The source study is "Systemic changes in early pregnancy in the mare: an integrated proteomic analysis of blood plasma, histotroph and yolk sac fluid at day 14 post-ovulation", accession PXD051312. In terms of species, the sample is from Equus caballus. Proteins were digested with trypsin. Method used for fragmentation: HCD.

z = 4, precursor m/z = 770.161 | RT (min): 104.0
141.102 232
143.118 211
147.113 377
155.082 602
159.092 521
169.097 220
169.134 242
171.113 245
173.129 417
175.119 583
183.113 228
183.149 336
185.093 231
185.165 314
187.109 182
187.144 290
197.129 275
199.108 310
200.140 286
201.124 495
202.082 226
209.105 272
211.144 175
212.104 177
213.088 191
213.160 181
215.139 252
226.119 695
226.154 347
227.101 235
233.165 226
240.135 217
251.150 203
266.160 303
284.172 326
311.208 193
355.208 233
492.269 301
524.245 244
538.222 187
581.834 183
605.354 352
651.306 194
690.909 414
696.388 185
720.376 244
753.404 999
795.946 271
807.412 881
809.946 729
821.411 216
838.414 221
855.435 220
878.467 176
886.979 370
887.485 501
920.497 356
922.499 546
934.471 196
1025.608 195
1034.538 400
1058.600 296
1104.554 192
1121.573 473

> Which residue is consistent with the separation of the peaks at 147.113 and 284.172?
The observed gap, 137.059, agrees with the residue mass of histidine (H), 137.059.

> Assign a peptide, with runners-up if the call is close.
1) KVGDALTLAVGHLDDLPGALSNLSDLHAHK [0.90]

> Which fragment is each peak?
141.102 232 unknown
143.118 211 unknown
147.113 377 y1
155.082 602 unknown
159.092 521 unknown
169.097 220 unknown
169.134 242 unknown
171.113 245 unknown
173.129 417 unknown
175.119 583 unknown
183.113 228 unknown
183.149 336 unknown
185.093 231 unknown
185.165 314 unknown
187.109 182 unknown
187.144 290 unknown
197.129 275 unknown
199.108 310 unknown
200.140 286 unknown
201.124 495 unknown
202.082 226 unknown
209.105 272 unknown
211.144 175 b2-NH3
212.104 177 unknown
213.088 191 unknown
213.160 181 unknown
215.139 252 unknown
226.119 695 int(PGA)
226.154 347 unknown
227.101 235 unknown
233.165 226 unknown
240.135 217 unknown
251.150 203 unknown
266.160 303 y2-H2O
284.172 326 y2
311.208 193 unknown
355.208 233 y3
492.269 301 y4
524.245 244 unknown
538.222 187 unknown
581.834 183 b12++
605.354 352 y5
651.306 194 unknown
690.909 414 unknown
696.388 185 unknown
720.376 244 y6
753.404 999 b15++
795.946 271 unknown
807.412 881 y7
809.946 729 b16++
821.411 216 unknown
838.414 221 unknown
855.435 220 unknown
878.467 176 b18-NH3++
886.979 370 b18++
887.485 501 b18++ isotope
920.497 356 y8
922.499 546 b19++
934.471 196 unknown
1025.608 195 b11
1034.538 400 y9
1058.600 296 unknown
1104.554 192 y10-NH3
1121.573 473 y10

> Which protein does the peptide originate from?
Hemoglobin subunit alpha (HBA, P01958), residues 62 to 91; number of other genes with the same peptide: 3.

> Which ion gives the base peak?
Assignment for m/z 753.404: b15++, i.e. the first 15 residues (KVGDALTLAVGHLDD), charge 2+.

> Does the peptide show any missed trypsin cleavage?
Missed sites: 1, after K1.

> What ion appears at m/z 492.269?
m/z 492.269 corresponds to y4, i.e. the last 4 residues (HAHK), charge 1+.